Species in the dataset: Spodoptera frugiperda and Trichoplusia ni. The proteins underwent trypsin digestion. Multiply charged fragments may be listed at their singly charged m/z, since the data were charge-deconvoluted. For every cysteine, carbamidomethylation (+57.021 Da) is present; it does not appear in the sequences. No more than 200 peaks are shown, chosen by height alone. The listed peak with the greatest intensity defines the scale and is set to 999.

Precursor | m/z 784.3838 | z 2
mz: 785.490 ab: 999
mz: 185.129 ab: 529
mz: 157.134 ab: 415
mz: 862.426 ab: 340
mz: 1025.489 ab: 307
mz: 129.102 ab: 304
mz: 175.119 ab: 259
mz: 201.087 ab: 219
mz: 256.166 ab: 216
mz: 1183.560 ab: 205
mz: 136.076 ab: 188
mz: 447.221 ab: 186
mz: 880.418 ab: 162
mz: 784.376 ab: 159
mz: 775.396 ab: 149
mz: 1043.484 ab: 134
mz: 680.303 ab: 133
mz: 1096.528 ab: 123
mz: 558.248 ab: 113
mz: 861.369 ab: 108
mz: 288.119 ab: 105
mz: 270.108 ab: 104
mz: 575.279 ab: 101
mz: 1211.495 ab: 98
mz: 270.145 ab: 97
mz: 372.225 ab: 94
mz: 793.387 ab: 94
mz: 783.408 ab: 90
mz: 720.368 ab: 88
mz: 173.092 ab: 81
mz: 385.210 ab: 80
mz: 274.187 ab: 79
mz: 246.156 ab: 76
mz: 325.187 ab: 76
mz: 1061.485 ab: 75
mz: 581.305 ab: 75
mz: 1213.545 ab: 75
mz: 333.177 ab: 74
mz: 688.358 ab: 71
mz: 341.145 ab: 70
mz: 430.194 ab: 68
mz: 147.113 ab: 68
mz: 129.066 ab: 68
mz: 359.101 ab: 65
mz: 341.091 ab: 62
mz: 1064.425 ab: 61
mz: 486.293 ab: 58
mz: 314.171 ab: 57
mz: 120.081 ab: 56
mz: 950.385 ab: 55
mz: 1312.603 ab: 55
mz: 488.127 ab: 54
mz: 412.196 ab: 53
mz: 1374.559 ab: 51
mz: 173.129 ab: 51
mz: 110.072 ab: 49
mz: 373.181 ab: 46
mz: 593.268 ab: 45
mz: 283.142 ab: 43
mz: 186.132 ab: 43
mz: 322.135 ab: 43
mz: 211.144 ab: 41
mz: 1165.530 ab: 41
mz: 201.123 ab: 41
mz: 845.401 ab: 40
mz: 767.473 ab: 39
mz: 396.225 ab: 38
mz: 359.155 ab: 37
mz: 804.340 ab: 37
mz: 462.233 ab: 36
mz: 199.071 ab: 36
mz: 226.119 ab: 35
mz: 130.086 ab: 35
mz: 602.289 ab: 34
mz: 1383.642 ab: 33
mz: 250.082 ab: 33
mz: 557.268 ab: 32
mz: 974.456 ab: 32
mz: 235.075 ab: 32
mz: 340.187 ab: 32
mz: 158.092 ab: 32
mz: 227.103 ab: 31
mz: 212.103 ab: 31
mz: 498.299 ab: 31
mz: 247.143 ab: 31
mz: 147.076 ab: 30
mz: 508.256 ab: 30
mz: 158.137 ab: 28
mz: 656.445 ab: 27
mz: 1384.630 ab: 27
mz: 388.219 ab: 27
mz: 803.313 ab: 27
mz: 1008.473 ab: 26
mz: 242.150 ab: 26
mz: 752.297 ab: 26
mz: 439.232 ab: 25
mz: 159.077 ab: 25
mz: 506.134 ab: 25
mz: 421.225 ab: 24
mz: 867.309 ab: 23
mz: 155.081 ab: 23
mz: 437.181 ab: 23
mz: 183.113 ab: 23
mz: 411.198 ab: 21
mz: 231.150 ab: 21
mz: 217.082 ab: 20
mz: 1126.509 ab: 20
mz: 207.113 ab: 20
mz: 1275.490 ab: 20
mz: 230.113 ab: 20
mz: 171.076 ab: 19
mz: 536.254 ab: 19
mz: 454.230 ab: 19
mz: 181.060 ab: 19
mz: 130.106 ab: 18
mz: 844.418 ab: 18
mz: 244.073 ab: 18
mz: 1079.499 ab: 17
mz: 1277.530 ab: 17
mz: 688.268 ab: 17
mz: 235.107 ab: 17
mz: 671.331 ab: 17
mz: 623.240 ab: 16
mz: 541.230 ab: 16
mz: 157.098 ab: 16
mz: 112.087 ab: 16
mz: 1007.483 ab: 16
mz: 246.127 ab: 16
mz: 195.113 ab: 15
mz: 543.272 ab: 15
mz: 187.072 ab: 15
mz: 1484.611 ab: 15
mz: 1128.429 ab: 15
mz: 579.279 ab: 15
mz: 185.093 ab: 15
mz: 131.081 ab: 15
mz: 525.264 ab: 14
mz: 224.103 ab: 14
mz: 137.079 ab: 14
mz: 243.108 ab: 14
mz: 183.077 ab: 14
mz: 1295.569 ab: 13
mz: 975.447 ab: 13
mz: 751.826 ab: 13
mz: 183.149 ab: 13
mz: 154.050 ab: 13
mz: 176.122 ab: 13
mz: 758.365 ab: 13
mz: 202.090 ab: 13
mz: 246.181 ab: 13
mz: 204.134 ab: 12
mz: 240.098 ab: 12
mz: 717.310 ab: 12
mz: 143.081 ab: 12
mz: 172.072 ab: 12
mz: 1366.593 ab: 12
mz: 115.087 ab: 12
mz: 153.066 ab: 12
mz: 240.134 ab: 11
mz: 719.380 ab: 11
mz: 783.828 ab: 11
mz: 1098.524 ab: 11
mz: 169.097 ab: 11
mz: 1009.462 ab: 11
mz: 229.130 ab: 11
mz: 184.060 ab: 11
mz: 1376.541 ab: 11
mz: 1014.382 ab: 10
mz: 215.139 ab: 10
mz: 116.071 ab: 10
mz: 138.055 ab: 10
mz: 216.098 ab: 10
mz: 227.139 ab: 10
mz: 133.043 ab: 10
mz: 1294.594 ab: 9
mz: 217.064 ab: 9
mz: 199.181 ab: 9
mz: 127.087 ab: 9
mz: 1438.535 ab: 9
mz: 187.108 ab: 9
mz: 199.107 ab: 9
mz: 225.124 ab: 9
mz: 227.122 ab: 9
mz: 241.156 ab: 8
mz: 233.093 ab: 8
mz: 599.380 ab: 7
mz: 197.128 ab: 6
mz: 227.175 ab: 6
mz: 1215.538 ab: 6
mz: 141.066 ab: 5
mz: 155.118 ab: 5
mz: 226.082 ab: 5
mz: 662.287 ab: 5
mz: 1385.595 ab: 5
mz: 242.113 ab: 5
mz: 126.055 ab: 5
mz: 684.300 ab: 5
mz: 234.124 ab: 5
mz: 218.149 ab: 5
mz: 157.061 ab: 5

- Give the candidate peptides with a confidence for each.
  ALAESAYSSLQNGEK [confident]

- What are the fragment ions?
  147.113 y1; 333.177 y3; 447.221 y4; 575.279 y5; 688.358 y6; 775.396 y7; 862.426 y8; 1025.489 y9; 1096.528 y10; 1183.560 y11; 1312.603 y12; 1383.642 y13; 185.129 b2; 256.166 b3; 385.210 b4; 129.102 y1-H2O; 130.086 y1-NH3; 430.194 y4-NH3; 557.268 y5-H2O; 558.248 y5-NH3; 671.331 y6-NH3; 758.365 y7-NH3; 844.418 y8-H2O; 845.401 y8-NH3; 1007.483 y9-H2O; 1008.473 y9-NH3; 1079.499 y10-NH3; 1294.594 y12-H2O; 1295.569 y12-NH3; 454.230 b5-H2O; 525.264 b6-H2O; 157.134 a2; 131.081 SA-CO internal; 141.066 SA-H2O internal; 159.077 SA internal; 172.072 NG internal; 173.092 AE-CO internal; 173.129 SL-CO internal; 183.077 AE-H2O internal; 183.113 SL-H2O internal; 187.072 GE internal; 199.071 ES-H2O internal; 201.087 AE internal; 201.123 SL internal; 207.113 AY-CO internal; 217.082 ES internal; 235.107 AY internal; 242.150 LQ internal; 243.108 QN internal; 270.108 AES-H2O internal; 288.119 AES internal; 314.171 LAE internal; 359.155 AESA internal; 136.076 imm(Y); 130.106 y1-H2O M+1; 137.079 imm(Y) M+1; 158.137 a2 M+1; 186.132 b2 M+1; 202.090 AE internal M+1

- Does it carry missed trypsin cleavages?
  Count: 0.